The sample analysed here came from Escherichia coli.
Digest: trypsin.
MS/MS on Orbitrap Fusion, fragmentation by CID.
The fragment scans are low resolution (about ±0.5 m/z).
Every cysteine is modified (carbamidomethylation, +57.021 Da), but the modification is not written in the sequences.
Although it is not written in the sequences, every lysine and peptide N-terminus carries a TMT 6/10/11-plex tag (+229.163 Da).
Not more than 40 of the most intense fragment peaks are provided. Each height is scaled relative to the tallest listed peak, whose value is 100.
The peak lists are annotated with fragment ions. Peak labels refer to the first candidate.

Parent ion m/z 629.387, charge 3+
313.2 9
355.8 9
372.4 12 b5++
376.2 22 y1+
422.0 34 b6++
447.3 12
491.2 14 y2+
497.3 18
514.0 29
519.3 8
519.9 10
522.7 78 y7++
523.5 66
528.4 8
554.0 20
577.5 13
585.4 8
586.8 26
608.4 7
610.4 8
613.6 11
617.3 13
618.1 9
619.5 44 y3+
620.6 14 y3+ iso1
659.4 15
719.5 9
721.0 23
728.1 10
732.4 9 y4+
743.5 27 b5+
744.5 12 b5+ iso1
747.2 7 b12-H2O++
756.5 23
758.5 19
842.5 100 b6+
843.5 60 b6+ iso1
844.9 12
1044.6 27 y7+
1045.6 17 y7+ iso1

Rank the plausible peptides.
VTTVLVPSQLQDK 99%

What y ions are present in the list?
y1, y2, y3, y4 and y7.

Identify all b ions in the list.
b5 and b6.

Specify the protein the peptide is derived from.
Lipopolysaccharide export system protein LptA (lptA, P0ADV3), residues 160 to 172.

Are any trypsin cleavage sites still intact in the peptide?
No, none.